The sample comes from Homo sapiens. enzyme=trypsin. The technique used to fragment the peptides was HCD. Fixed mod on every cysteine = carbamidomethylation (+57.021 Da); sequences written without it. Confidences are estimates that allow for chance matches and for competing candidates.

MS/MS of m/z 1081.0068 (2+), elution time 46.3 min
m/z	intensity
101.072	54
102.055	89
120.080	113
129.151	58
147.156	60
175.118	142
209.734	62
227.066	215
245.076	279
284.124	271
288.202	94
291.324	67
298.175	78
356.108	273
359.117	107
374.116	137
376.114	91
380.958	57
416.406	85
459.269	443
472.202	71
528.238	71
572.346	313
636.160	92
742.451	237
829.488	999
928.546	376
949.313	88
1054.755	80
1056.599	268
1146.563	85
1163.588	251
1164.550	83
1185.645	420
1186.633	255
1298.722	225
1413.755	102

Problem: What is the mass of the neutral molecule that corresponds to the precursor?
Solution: Take the m/z, subtract 1.00728, multiply what remains by 2, and you get 2159.999 Da.

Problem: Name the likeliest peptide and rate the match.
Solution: EN[+0.9840]EMDENLEQVSGIIGNLR [secure]

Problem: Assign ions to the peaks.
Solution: 829.49 y8; 459.27 y4; 1185.65 y11; 928.55 y9; 572.35 y5; 245.08 b2; 356.11 b3-H2O; 1056.60 y10; 742.45 y7; 1298.72 y12; 227.07 b2-H2O; 175.12 y1; 374.12 b3; 359.12 internal DEN; 288.20 y2; 376.11 internal N[+0.9840]EM; 102.06 a1; 472.20 internal DENL; 101.07 Imm-Q

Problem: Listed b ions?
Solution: b2 and b3.

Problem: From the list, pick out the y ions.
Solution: y1, y2, y4, y5, y7, y8, y9, y10, y11 and y12.

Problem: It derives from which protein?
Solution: Synaptosomal-associated protein 25 (SNAP25, P60880), residues 143 to 161.

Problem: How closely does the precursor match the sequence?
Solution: We calculate m/z 1081.0075, so the error is -0.7 ppm.